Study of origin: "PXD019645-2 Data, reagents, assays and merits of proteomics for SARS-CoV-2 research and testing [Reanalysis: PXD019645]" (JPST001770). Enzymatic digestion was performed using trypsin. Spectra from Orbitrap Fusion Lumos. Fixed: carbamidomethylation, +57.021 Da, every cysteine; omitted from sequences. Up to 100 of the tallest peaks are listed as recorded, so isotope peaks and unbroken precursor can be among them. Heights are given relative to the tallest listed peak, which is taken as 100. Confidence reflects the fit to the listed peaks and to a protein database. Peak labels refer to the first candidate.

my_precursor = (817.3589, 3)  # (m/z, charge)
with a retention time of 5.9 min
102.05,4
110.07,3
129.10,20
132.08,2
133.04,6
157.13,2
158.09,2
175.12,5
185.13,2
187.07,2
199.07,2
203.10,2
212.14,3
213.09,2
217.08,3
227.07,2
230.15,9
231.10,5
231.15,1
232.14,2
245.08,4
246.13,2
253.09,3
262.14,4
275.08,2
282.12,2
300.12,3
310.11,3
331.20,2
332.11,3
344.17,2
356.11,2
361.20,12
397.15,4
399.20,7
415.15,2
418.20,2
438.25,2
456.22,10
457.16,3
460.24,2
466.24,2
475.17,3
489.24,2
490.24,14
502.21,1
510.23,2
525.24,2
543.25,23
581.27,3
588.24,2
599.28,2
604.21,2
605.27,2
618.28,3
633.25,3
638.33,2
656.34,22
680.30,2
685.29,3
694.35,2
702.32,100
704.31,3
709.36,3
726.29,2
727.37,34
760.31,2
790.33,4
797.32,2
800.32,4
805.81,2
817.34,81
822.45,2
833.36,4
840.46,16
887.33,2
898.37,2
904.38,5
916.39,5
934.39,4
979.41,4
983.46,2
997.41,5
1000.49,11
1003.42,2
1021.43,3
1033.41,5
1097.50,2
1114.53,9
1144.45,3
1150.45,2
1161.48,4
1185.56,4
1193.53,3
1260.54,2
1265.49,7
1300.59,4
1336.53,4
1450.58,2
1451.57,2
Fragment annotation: 262.14: y2; 399.20: y3; 456.22: y4; 543.25: y5; 656.34: y6; 727.37: y7; 840.46: y8; 1000.49: y9; 1114.53: y10; 1185.56: y11; 1300.59: y12; 230.15: b2; 331.20: b3; 460.24: b4; 704.31: b6; 833.36: b7; 1021.43: b9; 1265.49: b11; 633.25: b11^2; 1336.53: b12; 1450.58: b13; 805.81: b14^2; 129.10: y1-H2O; 525.24: y5-H2O; 638.33: y6-H2O; 709.36: y7-H2O; 822.45: y8-H2O; 983.46: y9-NH3; 1097.50: y10-NH3; 212.14: b2-H2O; 916.39: b8-H2O; 1003.42: b9-H2O; 502.21: b9-H2O^2; 157.13: int(LA-CO); 185.13: int(LA); 187.07: int(DA); 199.07: int(SE-H2O); 203.10: int(TE-CO); 213.09: int(TE-H2O); 217.08: int(SE); 227.07: int(ED-H2O); 231.10: int(TE); 245.08: int(ED); 253.09: int(HD); 275.08: int(NC); 282.12: int(SGH); 310.11: int(GHD); 332.11: int(SED); 397.15: int(SGHD); 475.17: int(TEED); 102.05: imm(E); 110.07: imm(H); 133.04: imm(C(cam)); 231.15: b2 13C
Leading candidate: TKTEEDETSEDANCLALSGHDK
Certainty: firm, 99%
Not ruled out: nothing close
Precursor error: -0.1 ppm | Intensity explained: 48% | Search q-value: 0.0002 | Order not fixed by the main ion series: T1-K2, E5-D6, T8-S9, D21-K22